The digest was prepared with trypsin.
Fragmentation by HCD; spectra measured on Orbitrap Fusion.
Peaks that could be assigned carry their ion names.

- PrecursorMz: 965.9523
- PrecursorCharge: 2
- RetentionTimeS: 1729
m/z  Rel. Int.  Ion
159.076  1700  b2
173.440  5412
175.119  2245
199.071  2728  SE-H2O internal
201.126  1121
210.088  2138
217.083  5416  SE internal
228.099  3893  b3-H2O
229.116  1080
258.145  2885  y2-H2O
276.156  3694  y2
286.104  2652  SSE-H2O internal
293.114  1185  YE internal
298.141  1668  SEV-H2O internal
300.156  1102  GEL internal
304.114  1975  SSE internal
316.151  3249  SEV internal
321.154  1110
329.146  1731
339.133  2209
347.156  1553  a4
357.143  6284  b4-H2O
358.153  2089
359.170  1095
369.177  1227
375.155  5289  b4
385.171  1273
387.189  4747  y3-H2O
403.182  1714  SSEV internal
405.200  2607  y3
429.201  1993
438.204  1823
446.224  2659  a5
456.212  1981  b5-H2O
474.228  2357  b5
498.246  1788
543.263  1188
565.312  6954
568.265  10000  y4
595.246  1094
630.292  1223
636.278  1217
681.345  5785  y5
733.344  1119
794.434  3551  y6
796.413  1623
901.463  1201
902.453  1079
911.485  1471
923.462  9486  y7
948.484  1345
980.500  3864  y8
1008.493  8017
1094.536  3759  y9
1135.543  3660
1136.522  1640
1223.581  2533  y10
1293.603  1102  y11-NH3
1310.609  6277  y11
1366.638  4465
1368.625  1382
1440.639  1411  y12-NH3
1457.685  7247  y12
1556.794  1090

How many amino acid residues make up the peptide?
Peptide length = 17 residues.

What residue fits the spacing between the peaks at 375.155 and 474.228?
The gap is 99.073, which matches valine (V), residue mass 99.068.

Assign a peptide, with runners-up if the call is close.
ASSEVFSENGELLYEEK - 0.99

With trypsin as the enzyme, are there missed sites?
No site was missed.

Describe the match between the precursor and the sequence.
The m/z calculates to 965.9495, so the error is +2.9 ppm.